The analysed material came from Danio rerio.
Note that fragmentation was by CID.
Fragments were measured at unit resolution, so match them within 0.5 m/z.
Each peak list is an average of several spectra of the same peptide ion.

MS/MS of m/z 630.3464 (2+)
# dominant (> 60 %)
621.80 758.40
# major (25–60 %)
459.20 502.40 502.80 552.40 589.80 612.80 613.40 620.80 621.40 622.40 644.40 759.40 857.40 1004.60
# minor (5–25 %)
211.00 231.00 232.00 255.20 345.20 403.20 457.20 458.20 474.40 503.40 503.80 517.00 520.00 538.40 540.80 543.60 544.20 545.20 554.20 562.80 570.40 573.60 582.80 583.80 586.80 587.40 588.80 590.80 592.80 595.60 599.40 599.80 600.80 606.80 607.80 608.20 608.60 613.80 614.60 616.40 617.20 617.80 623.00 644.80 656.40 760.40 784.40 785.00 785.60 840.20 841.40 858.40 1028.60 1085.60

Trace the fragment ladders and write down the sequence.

The precursor ion at m/z 630.3464 carries charge 2+, so its neutral mass is 1258.678 Da.

y series from the C-terminal end, starting value H2O + H+ (19.018):
y 345.20: +326.18 = tentatively Y + Y
y 459.20: +114.00 = N
y 587.40: +128.20 = K/Q
y 644.40: +57.00 = G
y 758.40: +114.00 = N
y 857.40: +99.00 = V
y 1004.60: +147.20 = F
Final y -> MH+: 255.09 = a gap that fits R + V (order open)

With a proton (1.007) as the starting point, the b ladder from the N-terminus reads:
b 403.20: +402.19 = a gap of unknown composition
b 502.40: +99.20 = V
b 616.40: +114.00 = N
b 1028.60: +412.20 = a gap of unknown composition
b 1085.60: +57.00 = G
Final b -> MH+ less water: 156.07 = R

Given the precursor mass, the b ion at 1028.60 and the y ion at 345.20 break bonds that are 113.11 apart: L/I

Together the steps give <gap 255.09>FVNG(K/Q)NLGR, with each open stretch written as its mass. I and L are not distinguished.

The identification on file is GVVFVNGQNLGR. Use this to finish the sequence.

The gap of 255.09 is GVV, calculated 255.158.
Calculated mass 1258.678 Da; observed 1258.678 Da.

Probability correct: 99%
Identified fragments:
m/z 345.20: y3
m/z 403.20: b4
m/z 459.20: y4
m/z 474.40: a5
m/z 502.40: b5
m/z 502.80: y9++
m/z 552.40: y10++
m/z 587.40: y5
m/z 599.40: b6-NH3
m/z 616.40: b6
m/z 621.80: p-H2O++
m/z 644.40: y6
m/z 656.40: b7-NH3
m/z 758.40: y7
m/z 759.40: y7 13C
m/z 784.40: b8-NH3
m/z 857.40: y8
m/z 858.40: y8 13C
m/z 1004.60: y9
m/z 1028.60: b10
m/z 1085.60: b11